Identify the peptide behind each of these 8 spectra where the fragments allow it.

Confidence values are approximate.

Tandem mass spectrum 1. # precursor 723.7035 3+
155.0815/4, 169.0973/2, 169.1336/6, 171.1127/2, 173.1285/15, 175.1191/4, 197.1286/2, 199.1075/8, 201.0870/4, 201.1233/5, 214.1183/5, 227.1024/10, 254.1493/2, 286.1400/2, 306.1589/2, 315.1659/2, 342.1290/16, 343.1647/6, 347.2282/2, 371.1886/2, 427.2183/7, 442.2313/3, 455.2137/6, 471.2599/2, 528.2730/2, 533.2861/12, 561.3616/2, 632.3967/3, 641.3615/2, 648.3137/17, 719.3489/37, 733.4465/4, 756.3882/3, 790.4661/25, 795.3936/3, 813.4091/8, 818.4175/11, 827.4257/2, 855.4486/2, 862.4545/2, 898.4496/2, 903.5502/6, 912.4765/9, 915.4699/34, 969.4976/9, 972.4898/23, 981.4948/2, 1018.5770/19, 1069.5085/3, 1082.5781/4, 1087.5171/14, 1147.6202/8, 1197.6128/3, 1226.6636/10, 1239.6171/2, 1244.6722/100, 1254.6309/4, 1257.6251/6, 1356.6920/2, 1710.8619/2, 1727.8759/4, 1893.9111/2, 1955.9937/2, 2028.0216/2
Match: AAAEVNKEVGLDGPVADNIMR (75%)
Annotation:
155.0815/4 "internal GP", 169.0973/2 "none", 169.1336/6 "internal PV-CO", 171.1127/2 "internal GL", 173.1285/15 "none", 175.1191/4 "y1", 197.1286/2 "internal PV", 199.1075/8 "none", 201.0870/4 "internal AE", 201.1233/5 "none", 214.1183/5 "b3", 227.1024/10 "none", 254.1493/2 "internal GPV", 286.1400/2 "internal EVG", 306.1589/2 "y2", 315.1659/2 "a4", 342.1290/16 "none", 343.1647/6 "b4", 347.2282/2 "none", 371.1886/2 "none", 427.2183/7 "none", 442.2313/3 "b5", 455.2137/6 "none", 471.2599/2 "none", 528.2730/2 "none", 533.2861/12 "y4", 561.3616/2 "none", 632.3967/3 "none", 641.3615/2 "none", 648.3137/17 "y5", 719.3489/37 "y6", 733.4465/4 "none", 756.3882/3 "none", 790.4661/25 "none", 795.3936/3 "b8-H2O", 813.4091/8 "b8", 818.4175/11 "y7", 827.4257/2 "none", 855.4486/2 "none", 862.4545/2 "none", 898.4496/2 "y8-NH3", 903.5502/6 "none", 912.4765/9 "b9", 915.4699/34 "y8", 969.4976/9 "b10", 972.4898/23 "y9", 981.4948/2 "none", 1018.5770/19 "none", 1069.5085/3 "y10-H2O", 1082.5781/4 "b11", 1087.5171/14 "y10", 1147.6202/8 "none", 1197.6128/3 "b12", 1226.6636/10 "none", 1239.6171/2 "y12-H2O", 1244.6722/100 "none", 1254.6309/4 "b13", 1257.6251/6 "y12", 1356.6920/2 "y13", 1710.8619/2 "none", 1727.8759/4 "y16", 1893.9111/2 "none", 1955.9937/2 "y18", 2028.0216/2 "none"

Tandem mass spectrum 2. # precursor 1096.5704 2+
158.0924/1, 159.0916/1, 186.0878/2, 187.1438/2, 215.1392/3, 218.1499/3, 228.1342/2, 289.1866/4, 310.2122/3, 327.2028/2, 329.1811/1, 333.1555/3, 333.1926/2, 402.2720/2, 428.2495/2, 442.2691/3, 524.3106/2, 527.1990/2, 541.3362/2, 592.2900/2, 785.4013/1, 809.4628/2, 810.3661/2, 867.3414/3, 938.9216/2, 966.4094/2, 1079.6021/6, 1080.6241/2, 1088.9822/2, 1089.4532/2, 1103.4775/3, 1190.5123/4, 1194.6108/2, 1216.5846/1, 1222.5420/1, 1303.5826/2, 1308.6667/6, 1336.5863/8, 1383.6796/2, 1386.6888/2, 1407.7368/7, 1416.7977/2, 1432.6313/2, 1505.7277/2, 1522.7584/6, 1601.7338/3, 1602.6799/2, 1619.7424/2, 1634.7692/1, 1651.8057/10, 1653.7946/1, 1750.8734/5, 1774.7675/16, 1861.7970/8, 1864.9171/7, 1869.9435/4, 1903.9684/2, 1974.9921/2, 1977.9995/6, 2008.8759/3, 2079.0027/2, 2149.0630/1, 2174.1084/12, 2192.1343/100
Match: LTINVEDVNDNRPYFLAAK (99%)
Monoisotopic mass: 2191.1273 Da | Matched intensity: 64% | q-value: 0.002
Annotation:
158.0924/1 "none", 159.0916/1 "none", 186.0878/2 "none", 187.1438/2 "a2", 215.1392/3 "b2", 218.1499/3 "y2", 228.1342/2 "none", 289.1866/4 "y3", 310.2122/3 "b3-H2O", 327.2028/2 "internal INV", 329.1811/1 "internal TIN", 333.1555/3 "none", 333.1926/2 "none", 402.2720/2 "y4", 428.2495/2 "internal TINV", 442.2691/3 "b4", 524.3106/2 "b5-NH3", 527.1990/2 "none", 541.3362/2 "b5", 592.2900/2 "none", 785.4013/1 "b7", 809.4628/2 "y7", 810.3661/2 "none", 867.3414/3 "none", 938.9216/2 "none", 966.4094/2 "none", 1079.6021/6 "y9", 1080.6241/2 "none", 1088.9822/2 "none", 1089.4532/2 "none", 1103.4775/3 "none", 1190.5123/4 "none", 1194.6108/2 "y10", 1216.5846/1 "none", 1222.5420/1 "none", 1303.5826/2 "none", 1308.6667/6 "y11", 1336.5863/8 "none", 1383.6796/2 "b12", 1386.6888/2 "none", 1407.7368/7 "y12", 1416.7977/2 "none", 1432.6313/2 "none", 1505.7277/2 "y13-NH3", 1522.7584/6 "y13", 1601.7338/3 "none", 1602.6799/2 "none", 1619.7424/2 "none", 1634.7692/1 "y14-NH3", 1651.8057/10 "y14", 1653.7946/1 "none", 1750.8734/5 "y15", 1774.7675/16 "none", 1861.7970/8 "none", 1864.9171/7 "y16", 1869.9435/4 "none", 1903.9684/2 "b16", 1974.9921/2 "b17", 1977.9995/6 "y17", 2008.8759/3 "none", 2079.0027/2 "none", 2149.0630/1 "none", 2174.1084/12 "none", 2192.1343/100 "precursor"

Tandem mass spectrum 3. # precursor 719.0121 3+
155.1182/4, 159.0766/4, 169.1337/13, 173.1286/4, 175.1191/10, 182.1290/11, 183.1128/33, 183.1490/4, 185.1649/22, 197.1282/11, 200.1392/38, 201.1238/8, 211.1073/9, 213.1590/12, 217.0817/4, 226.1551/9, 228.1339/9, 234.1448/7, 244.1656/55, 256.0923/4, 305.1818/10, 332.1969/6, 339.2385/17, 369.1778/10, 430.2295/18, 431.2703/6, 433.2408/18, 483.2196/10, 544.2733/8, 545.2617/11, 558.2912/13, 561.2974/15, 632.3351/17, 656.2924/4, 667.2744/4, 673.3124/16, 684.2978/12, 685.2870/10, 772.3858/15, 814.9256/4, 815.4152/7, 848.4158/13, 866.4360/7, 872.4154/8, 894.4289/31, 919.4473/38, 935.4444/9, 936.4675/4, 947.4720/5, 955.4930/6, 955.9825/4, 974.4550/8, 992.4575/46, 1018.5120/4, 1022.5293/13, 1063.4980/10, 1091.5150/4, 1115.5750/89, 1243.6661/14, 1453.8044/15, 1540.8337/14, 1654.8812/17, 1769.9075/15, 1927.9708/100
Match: LVSLYDNEEVGSESAQGAASK at M+1 (99%)
Monoisotopic mass: 2153.0124 Da | Matched intensity: 20% | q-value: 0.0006 | Organism: Nematostella vectensis
Annotation:
155.1182/4 "none", 159.0766/4 "none", 169.1337/13 "none", 173.1286/4 "none", 175.1191/10 "none", 182.1290/11 "none", 183.1128/33 "none", 183.1490/4 "none", 185.1649/22 "a2", 197.1282/11 "none", 200.1392/38 "none", 201.1238/8 "none", 211.1073/9 "none", 213.1590/12 "b2", 217.0817/4 "none", 226.1551/9 "none", 228.1339/9 "none", 234.1448/7 "y2", 244.1656/55 "none", 256.0923/4 "none", 305.1818/10 "y3", 332.1969/6 "none", 339.2385/17 "none", 369.1778/10 "none", 430.2295/18 "none", 431.2703/6 "none", 433.2408/18 "y5", 483.2196/10 "none", 544.2733/8 "y6-NH3", 545.2617/11 "none", 558.2912/13 "none", 561.2974/15 "y6", 632.3351/17 "y7", 656.2924/4 "none", 667.2744/4 "none", 673.3124/16 "none", 684.2978/12 "none", 685.2870/10 "none", 772.3858/15 "none", 814.9256/4 "none", 815.4152/7 "none", 848.4158/13 "y9", 866.4360/7 "none", 872.4154/8 "none", 894.4289/31 "none", 919.4473/38 "none", 935.4444/9 "y10", 936.4675/4 "none", 947.4720/5 "none", 955.4930/6 "none", 955.9825/4 "none", 974.4550/8 "y11-H2O", 992.4575/46 "y11", 1018.5120/4 "none", 1022.5293/13 "none", 1063.4980/10 "b9", 1091.5150/4 "y12", 1115.5750/89 "none", 1243.6661/14 "none", 1453.8044/15 "none", 1540.8337/14 "none", 1654.8812/17 "none", 1769.9075/15 "none", 1927.9708/100 "none"

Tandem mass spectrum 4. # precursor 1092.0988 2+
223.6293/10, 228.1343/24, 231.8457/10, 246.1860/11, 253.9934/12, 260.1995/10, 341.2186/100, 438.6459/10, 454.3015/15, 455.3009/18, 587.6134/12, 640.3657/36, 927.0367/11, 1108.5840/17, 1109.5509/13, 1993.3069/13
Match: QVIEVALATC[Carbamidomethyl]PGDILLQDVK at M+1 (40%)
Annotation:
223.6293/10 "none", 228.1343/24 "b2", 231.8457/10 "none", 246.1860/11 "y2", 253.9934/12 "none", 260.1995/10 "none", 341.2186/100 "b3", 438.6459/10 "none", 454.3015/15 "none", 455.3009/18 "none", 587.6134/12 "none", 640.3657/36 "b6", 927.0367/11 "none", 1108.5840/17 "none", 1109.5509/13 "none", 1993.3069/13 "none"

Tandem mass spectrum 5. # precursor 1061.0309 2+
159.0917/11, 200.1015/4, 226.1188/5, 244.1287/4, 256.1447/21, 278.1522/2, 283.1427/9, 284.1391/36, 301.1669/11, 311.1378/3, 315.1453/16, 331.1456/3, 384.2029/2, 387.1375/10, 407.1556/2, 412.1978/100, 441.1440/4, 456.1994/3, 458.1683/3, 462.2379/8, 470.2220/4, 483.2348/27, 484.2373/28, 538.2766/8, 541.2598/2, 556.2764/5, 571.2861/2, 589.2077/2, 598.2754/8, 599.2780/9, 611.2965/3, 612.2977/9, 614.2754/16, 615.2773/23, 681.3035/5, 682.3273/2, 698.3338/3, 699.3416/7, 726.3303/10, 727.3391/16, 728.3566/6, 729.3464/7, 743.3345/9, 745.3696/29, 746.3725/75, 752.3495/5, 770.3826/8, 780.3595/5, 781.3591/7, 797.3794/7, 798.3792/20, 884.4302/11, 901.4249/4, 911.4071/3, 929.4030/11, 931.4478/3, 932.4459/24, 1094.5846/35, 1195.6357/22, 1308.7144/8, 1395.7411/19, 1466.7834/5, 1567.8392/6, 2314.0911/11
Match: FYGGETASLTPLSQLFDKF (90%)
Monoisotopic mass: 2120.0466 Da | Matched intensity: 14% | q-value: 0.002 | Organism: Nematostella vectensis
Annotation:
159.0917/11 "none", 200.1015/4 "none", 226.1188/5 "none", 244.1287/4 "none", 256.1447/21 "none", 278.1522/2 "none", 283.1427/9 "a2", 284.1391/36 "none", 301.1669/11 "none", 311.1378/3 "b2", 315.1453/16 "none", 331.1456/3 "none", 384.2029/2 "none", 387.1375/10 "none", 407.1556/2 "none", 412.1978/100 "none", 441.1440/4 "none", 456.1994/3 "none", 458.1683/3 "none", 462.2379/8 "none", 470.2220/4 "none", 483.2348/27 "none", 484.2373/28 "none", 538.2766/8 "none", 541.2598/2 "none", 556.2764/5 "y4", 571.2861/2 "none", 589.2077/2 "none", 598.2754/8 "none", 599.2780/9 "none", 611.2965/3 "none", 612.2977/9 "none", 614.2754/16 "none", 615.2773/23 "none", 681.3035/5 "none", 682.3273/2 "none", 698.3338/3 "none", 699.3416/7 "none", 726.3303/10 "none", 727.3391/16 "none", 728.3566/6 "none", 729.3464/7 "none", 743.3345/9 "none", 745.3696/29 "none", 746.3725/75 "none", 752.3495/5 "none", 770.3826/8 "none", 780.3595/5 "none", 781.3591/7 "none", 797.3794/7 "none", 798.3792/20 "none", 884.4302/11 "none", 901.4249/4 "none", 911.4071/3 "none", 929.4030/11 "none", 931.4478/3 "none", 932.4459/24 "none", 1094.5846/35 "y9", 1195.6357/22 "y10", 1308.7144/8 "y11", 1395.7411/19 "y12", 1466.7834/5 "y13", 1567.8392/6 "y14", 2314.0911/11 "none"

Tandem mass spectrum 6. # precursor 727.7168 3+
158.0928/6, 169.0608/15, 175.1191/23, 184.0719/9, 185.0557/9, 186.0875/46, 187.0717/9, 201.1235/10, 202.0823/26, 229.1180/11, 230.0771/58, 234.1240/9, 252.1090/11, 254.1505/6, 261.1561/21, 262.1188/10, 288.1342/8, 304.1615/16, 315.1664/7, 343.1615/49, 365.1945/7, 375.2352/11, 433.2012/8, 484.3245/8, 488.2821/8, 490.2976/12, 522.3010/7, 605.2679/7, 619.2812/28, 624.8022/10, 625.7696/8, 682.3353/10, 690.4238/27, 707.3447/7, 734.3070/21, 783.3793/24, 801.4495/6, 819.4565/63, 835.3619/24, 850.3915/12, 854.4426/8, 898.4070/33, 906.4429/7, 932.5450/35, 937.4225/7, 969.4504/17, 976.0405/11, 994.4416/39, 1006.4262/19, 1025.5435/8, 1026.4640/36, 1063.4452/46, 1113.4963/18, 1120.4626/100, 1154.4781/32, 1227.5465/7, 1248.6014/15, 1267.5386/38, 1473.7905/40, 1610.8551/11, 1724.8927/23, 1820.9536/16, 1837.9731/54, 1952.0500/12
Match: NDIINHPTSQQIESLTNKK at M+1 (98%)
Monoisotopic mass: 2179.1233 Da | Matched intensity: 37% | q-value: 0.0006 | Organism: Nematostella vectensis
Annotation:
158.0928/6 "none", 169.0608/15 "none", 175.1191/23 "none", 184.0719/9 "none", 185.0557/9 "none", 186.0875/46 "none", 187.0717/9 "none", 201.1235/10 "none", 202.0823/26 "a2", 229.1180/11 "none", 230.0771/58 "b2", 234.1240/9 "none", 252.1090/11 "none", 254.1505/6 "none", 261.1561/21 "none", 262.1188/10 "none", 288.1342/8 "none", 304.1615/16 "none", 315.1664/7 "a3", 343.1615/49 "b3", 365.1945/7 "internal INH", 375.2352/11 "none", 433.2012/8 "none", 484.3245/8 "none", 488.2821/8 "none", 490.2976/12 "y4", 522.3010/7 "none", 605.2679/7 "none", 619.2812/28 "none", 624.8022/10 "b11^2+", 625.7696/8 "none", 682.3353/10 "none", 690.4238/27 "y6", 707.3447/7 "b6", 734.3070/21 "none", 783.3793/24 "none", 801.4495/6 "y7-H2O", 819.4565/63 "y7", 835.3619/24 "none", 850.3915/12 "none", 854.4426/8 "y15-NH3^2+", 898.4070/33 "none", 906.4429/7 "none", 932.5450/35 "y8", 937.4225/7 "none", 969.4504/17 "none", 976.0405/11 "y17^2+", 994.4416/39 "none", 1006.4262/19 "none", 1025.5435/8 "none", 1026.4640/36 "none", 1063.4452/46 "none", 1113.4963/18 "none", 1120.4626/100 "none", 1154.4781/32 "none", 1227.5465/7 "none", 1248.6014/15 "b11", 1267.5386/38 "none", 1473.7905/40 "y13", 1610.8551/11 "y14", 1724.8927/23 "y15", 1820.9536/16 "y16-NH3", 1837.9731/54 "y16", 1952.0500/12 "none"

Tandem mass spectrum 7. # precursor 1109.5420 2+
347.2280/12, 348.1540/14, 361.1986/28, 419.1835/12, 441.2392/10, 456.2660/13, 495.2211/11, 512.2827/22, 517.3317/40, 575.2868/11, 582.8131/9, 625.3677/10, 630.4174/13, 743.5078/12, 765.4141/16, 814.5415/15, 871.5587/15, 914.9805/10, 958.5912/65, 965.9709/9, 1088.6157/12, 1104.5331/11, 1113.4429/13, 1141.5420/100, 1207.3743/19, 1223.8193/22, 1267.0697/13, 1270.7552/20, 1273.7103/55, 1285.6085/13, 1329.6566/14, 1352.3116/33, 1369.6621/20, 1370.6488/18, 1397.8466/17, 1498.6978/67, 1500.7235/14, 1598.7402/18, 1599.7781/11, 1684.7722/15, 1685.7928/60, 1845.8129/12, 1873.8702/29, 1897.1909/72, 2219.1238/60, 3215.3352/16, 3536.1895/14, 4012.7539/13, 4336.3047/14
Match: MLVGMSVEDIFNDFGSIWR at M+2 (80%)
Annotation:
347.2280/12 "none", 348.1540/14 "none", 361.1986/28 "y2", 419.1835/12 "none", 441.2392/10 "none", 456.2660/13 "none", 495.2211/11 "none", 512.2827/22 "none", 517.3317/40 "none", 575.2868/11 "none", 582.8131/9 "none", 625.3677/10 "none", 630.4174/13 "none", 743.5078/12 "none", 765.4141/16 "y6", 814.5415/15 "none", 871.5587/15 "none", 914.9805/10 "none", 958.5912/65 "none", 965.9709/9 "none", 1088.6157/12 "none", 1104.5331/11 "none", 1113.4429/13 "none", 1141.5420/100 "y9", 1207.3743/19 "none", 1223.8193/22 "none", 1267.0697/13 "none", 1270.7552/20 "none", 1273.7103/55 "none", 1285.6085/13 "none", 1329.6566/14 "none", 1352.3116/33 "none", 1369.6621/20 "y11", 1370.6488/18 "none", 1397.8466/17 "none", 1498.6978/67 "y12", 1500.7235/14 "none", 1598.7402/18 "b14", 1599.7781/11 "none", 1684.7722/15 "y14", 1685.7928/60 "none", 1845.8129/12 "none", 1873.8702/29 "none", 1897.1909/72 "none", 2219.1238/60 "none", 3215.3352/16 "none", 3536.1895/14 "none", 4012.7539/13 "none", 4336.3047/14 "none"

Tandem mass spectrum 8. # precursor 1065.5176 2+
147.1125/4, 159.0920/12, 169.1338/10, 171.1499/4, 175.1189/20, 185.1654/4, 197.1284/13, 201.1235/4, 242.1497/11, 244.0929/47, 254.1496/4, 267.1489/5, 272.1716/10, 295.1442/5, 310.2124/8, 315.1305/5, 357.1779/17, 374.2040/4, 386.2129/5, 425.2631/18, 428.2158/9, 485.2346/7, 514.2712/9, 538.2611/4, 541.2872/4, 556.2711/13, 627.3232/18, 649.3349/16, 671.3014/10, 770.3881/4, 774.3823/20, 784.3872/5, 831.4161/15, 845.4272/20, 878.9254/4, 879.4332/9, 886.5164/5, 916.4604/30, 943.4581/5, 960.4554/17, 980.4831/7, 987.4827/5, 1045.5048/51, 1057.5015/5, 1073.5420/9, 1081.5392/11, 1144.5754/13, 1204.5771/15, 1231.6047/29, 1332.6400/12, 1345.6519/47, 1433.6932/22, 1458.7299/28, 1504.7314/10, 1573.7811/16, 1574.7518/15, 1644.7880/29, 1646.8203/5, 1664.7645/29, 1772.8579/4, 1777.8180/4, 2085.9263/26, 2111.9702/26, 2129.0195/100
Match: DQLQADLNSVEAAFSDLHR at M+1 (99%)
Monoisotopic mass: 2128.0185 Da | Matched intensity: 60% | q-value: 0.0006 | Organism: Nematostella vectensis
Annotation:
147.1125/4 "none", 159.0920/12 "none", 169.1338/10 "none", 171.1499/4 "none", 175.1189/20 "y1", 185.1654/4 "none", 197.1284/13 "none", 201.1235/4 "none", 242.1497/11 "internal QL", 244.0929/47 "b2", 254.1496/4 "none", 267.1489/5 "none", 272.1716/10 "none", 295.1442/5 "none", 310.2124/8 "none", 315.1305/5 "internal QAD", 357.1779/17 "b3", 374.2040/4 "none", 386.2129/5 "none", 425.2631/18 "y3", 428.2158/9 "internal LQAD", 485.2346/7 "b4", 514.2712/9 "none", 538.2611/4 "b5-H2O", 541.2872/4 "none", 556.2711/13 "b5", 627.3232/18 "y5", 649.3349/16 "none", 671.3014/10 "b6", 770.3881/4 "none", 774.3823/20 "y6", 784.3872/5 "b7", 831.4161/15 "none", 845.4272/20 "y7", 878.9254/4 "none", 879.4332/9 "none", 886.5164/5 "none", 916.4604/30 "y8", 943.4581/5 "none", 960.4554/17 "none", 980.4831/7 "none", 987.4827/5 "none", 1045.5048/51 "y9", 1057.5015/5 "none", 1073.5420/9 "none", 1081.5392/11 "none", 1144.5754/13 "y10", 1204.5771/15 "none", 1231.6047/29 "y11", 1332.6400/12 "none", 1345.6519/47 "y12", 1433.6932/22 "none", 1458.7299/28 "y13", 1504.7314/10 "none", 1573.7811/16 "y14", 1574.7518/15 "none", 1644.7880/29 "y15", 1646.8203/5 "none", 1664.7645/29 "none", 1772.8579/4 "y16", 1777.8180/4 "none", 2085.9263/26 "none", 2111.9702/26 "none", 2129.0195/100 "precursor"

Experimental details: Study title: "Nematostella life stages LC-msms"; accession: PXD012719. The sample was obtained from Nematostella vectensis. Digestion enzyme: trypsin. The instrument used was Q Exactive. Note that fragments of known charge are reported as if singly charged.